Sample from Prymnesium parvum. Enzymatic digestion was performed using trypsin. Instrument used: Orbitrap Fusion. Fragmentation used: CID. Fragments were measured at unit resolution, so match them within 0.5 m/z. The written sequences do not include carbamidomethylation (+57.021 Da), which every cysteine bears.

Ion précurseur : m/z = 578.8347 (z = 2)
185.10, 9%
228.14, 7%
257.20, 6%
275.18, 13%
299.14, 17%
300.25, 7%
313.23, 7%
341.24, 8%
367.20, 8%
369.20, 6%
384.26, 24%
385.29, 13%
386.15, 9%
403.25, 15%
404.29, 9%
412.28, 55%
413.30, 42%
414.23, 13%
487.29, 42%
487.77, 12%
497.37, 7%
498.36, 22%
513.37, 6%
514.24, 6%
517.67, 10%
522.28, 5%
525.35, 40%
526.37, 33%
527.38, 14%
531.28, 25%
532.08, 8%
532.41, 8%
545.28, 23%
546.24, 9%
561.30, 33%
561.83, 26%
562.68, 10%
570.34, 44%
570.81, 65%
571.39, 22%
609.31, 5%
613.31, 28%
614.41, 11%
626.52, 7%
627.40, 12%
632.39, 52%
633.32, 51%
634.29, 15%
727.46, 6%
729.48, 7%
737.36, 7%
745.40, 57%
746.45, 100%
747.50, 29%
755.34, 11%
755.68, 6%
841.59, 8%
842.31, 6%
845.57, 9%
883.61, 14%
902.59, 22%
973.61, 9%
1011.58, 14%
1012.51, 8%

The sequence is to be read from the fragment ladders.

The precursor m/z of 578.8347 at charge 2+ translates to a neutral mass of 1155.655 Da.

y ladder from the C-terminus, baseline water + proton = 19.018:
y2 275.18: +256.16 = a gap consistent with K/Q + K/Q
y3 403.25: +128.07 = K/Q
y4 531.28: +128.03 = K/Q
y5 632.39: +101.11 = T
y6 745.40: +113.01 = L/I
What remains between the final y ion and the whole peptide (MH+)? 411.26 = a gap that this step does not resolve

b series, read from the N-terminus, beginning at a proton (1.007):
b2 185.10: +184.09 = a gap that fits A + L/I, or P + S (order open)
b 313.23: +128.13 = a gap that fits K/Q, or A + G (order open)
b 412.28: +99.05 = V
b 525.35: +113.07 = L/I
b 626.52: +101.17 = T

So far the sequence reads {184.09}{128.13}VLT(K/Q)(K/Q){256.16}, with masses in place of the unread parts. L = Leu or Ile.

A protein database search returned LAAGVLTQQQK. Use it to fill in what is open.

Gap 184.09 -> LA (184.121)
Gap 128.13 -> AG (128.059)
Gap 256.16 -> QK (256.154)
Peptide mass: 1155.661 Da (calculated).

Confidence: confident
Fragment annotation:
185.10  b2
228.14  a3
257.20  y2-H2O
275.18  y2
313.23  b4
384.26  a5
403.25  y3
412.28  b5
497.37  a6
522.28  y10²⁺
525.35  b6
531.28  y4
570.81  parent-NH3²⁺
626.52  b7
632.39  y5
727.46  y6-H2O
737.36  b8-NH3
745.40  y6